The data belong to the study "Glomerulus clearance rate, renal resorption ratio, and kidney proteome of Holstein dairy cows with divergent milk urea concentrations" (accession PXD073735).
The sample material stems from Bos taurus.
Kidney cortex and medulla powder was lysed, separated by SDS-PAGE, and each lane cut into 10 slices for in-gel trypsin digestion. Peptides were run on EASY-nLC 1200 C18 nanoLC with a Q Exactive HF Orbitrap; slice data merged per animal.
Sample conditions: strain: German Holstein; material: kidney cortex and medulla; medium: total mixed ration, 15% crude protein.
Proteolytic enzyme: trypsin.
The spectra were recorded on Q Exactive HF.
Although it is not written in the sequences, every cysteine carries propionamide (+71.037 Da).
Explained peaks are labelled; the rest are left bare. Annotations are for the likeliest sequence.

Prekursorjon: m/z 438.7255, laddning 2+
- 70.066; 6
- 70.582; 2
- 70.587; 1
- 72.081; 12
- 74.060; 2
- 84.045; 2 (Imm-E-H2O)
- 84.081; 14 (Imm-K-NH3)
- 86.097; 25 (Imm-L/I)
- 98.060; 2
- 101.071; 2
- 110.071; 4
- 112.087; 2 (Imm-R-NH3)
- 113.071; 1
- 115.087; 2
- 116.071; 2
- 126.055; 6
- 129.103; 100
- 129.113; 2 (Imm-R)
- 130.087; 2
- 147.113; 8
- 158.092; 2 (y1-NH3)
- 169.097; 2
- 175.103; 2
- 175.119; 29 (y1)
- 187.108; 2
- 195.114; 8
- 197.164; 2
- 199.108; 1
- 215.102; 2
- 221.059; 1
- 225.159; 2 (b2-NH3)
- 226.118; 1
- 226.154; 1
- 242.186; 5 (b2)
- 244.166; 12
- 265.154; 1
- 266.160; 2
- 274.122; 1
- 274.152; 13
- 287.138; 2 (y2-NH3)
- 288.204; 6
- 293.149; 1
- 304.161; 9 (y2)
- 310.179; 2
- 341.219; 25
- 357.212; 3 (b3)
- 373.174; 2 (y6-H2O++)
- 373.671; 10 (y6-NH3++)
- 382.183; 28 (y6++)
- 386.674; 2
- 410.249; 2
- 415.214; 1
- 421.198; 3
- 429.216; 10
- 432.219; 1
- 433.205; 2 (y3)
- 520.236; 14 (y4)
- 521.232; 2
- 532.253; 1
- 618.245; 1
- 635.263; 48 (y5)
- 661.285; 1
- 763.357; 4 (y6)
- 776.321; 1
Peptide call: LKDSEER
Confidence: 0.99
Modifications: none
Monoisotopic mass: 875.4349 Da
Error: +1.8 ppm
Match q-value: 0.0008
From protein: Glutathione synthetase (GSS, Q5EAC2)
Residues: 386-392
Measured neutral mass: 875.436 Da